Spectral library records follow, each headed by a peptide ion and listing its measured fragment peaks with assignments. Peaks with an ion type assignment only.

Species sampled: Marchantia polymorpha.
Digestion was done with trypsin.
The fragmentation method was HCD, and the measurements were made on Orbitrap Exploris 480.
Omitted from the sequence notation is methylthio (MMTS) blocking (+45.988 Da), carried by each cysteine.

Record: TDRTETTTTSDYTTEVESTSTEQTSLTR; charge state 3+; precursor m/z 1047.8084
• 136.075 -- 515 imm Y
• 175.119 -- 151 y1
• 229.118 -- 102 internal-EV
• 231.097 -- 168 internal-TE
• 276.166 -- 195 y2
• 389.250 -- 122 y3
• 476.282 -- 242 y4
• 577.329 -- 273 y5
• 603.272 -- 146 b5
• 605.264 -- 222 b11^2+
• 686.795 -- 94 b12^2+
• 704.319 -- 142 b6
• 705.388 -- 319 y6
• 728.313 -- 122 b13-H2O^2+
• 737.319 -- 115 b13^2+
• 778.837 -- 189 b14-H2O^2+
• 805.368 -- 175 b7
• 834.432 -- 306 y7
• 843.358 -- 174 b15-H2O^2+
• 906.415 -- 235 b8
• 935.479 -- 493 y8
• 1007.462 -- 239 b9
• 1022.510 -- 819 y9
• 1094.495 -- 163 b10
• 1123.558 -- 532 y10
• 1209.520 -- 793 b11
• 1210.592 -- 928 y11
• 1321.620 -- 169 y12-H2O
• 1339.631 -- 999 y12
• 1372.584 -- 328 b12
• 1438.700 -- 366 y13
• 1473.630 -- 202 b13
• 1567.743 -- 152 y14
• 1668.784 -- 111 y15
• 1703.720 -- 219 b15
Estimated probability: 99%

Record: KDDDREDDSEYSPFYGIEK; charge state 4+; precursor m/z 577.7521
• 120.081 -- 60 imm F
• 129.102 -- 167 y1-H2O
• 130.086 -- 53 y1-NH3
• 136.075 -- 999 imm Y
• 147.113 -- 76 y1
• 217.082 -- 34 internal-SE
• 217.133 -- 143 internal-PF-CO
• 245.128 -- 91 internal-PF
• 258.144 -- 95 y2-H2O
• 276.155 -- 100 y2
• 368.160 -- 40 internal-FYG
• 427.225 -- 236 y7^2+
• 446.260 -- 180 y4
• 465.213 -- 78 internal-PFYG
• 486.680 -- 32 b8-NH3^2+
• 495.193 -- 69 b8^2+
• 529.704 -- 57 b9-H2O^2+
• 538.709 -- 99 b9^2+
• 594.224 -- 108 b10-H2O^2+
• 603.230 -- 411 b10^2+
• 609.323 -- 308 y5
• 675.756 -- 34 b11-H2O^2+
• 684.762 -- 133 b11^2+
• 719.272 -- 85 b12-H2O^2+
• 728.278 -- 83 b12^2+
• 756.391 -- 222 y6
• 853.444 -- 303 y7
• 940.477 -- 39 y8
• 989.378 -- 47 b8
• 1076.410 -- 34 b9
• 1205.452 -- 130 b10
Estimated probability: 99%

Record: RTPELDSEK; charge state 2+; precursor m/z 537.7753
• 129.102 -- 870 y1-H2O
• 130.086 -- 647 y1-NH3
• 147.113 -- 999 y1
• 217.082 -- 57 internal-SE
• 258.142 -- 136 y2-H2O
• 276.155 -- 78 y2
• 363.186 -- 291 y3
• 478.215 -- 69 y4
• 484.250 -- 249 b4
• 528.765 -- 131 prec-H2O^2+
• 591.296 -- 57 y5
• 597.336 -- 133 b5
• 695.337 -- 70 b6-NH3
• 712.361 -- 690 b6
• 781.379 -- 99 b7-H2O
• 799.391 -- 224 b7
• 817.395 -- 99 y7
• 900.437 -- 258 y8-H2O
• 928.431 -- 350 b8
Estimated probability: 99%

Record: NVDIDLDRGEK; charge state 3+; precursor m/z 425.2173
• 129.102 -- 760 y1-H2O
• 130.086 -- 577 y1-NH3
• 147.113 -- 999 y1
• 186.123 -- 638 a2
• 258.144 -- 272 y2-H2O
• 276.155 -- 398 y2
• 359.196 -- 252 y6^2+
• 416.710 -- 292 y7^2+
• 530.766 -- 198 y9^2+
• 604.305 -- 144 y5
• 717.388 -- 269 y6
• 832.414 -- 620 y7
Estimated probability: 99%

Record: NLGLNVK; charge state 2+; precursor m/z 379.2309
• 129.102 -- 132 y1-H2O
• 147.113 -- 190 y1
• 246.181 -- 135 y2
• 285.155 -- 722 b3
• 342.213 -- 89 y3-H2O
• 343.197 -- 150 y3-NH3
• 360.221 -- 251 y3
• 384.225 -- 124 internal-GLNV
• 398.239 -- 137 b4
• 530.328 -- 999 y5
• 643.412 -- 542 y6
Estimated probability: 99%